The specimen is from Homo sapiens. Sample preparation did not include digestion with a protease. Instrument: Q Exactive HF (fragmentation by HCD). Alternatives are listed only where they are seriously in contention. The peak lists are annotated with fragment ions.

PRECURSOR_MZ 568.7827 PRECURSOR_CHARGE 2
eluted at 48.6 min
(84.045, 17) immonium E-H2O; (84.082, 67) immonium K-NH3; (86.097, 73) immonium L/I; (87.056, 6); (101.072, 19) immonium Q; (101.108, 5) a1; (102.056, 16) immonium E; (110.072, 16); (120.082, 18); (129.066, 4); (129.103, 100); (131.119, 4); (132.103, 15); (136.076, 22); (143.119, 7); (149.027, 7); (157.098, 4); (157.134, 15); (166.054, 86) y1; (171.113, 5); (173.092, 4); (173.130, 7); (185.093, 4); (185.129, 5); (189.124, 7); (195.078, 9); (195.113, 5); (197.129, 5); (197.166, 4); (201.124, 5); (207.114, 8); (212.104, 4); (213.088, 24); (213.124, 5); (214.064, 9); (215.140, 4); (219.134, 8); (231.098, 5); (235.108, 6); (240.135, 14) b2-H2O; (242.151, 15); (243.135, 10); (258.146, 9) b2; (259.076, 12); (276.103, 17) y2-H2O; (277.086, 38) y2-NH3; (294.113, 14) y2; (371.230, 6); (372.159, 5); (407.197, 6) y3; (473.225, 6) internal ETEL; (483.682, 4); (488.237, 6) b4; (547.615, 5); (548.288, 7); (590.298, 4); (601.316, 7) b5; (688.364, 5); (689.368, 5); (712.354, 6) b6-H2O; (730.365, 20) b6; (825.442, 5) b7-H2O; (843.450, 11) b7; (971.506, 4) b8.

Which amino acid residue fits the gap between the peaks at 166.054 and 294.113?
The distance between the peaks is 128.059, which fits the residue mass of glutamine (Q), 128.059.

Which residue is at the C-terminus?
Methionine, symbol M.

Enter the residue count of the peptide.
9 residues long.

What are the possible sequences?
KETELELQM(ox), probability 0.99

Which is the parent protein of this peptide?
WD repeat-containing protein 75 (WDR75, Q8IWA0), residues 411 to 419.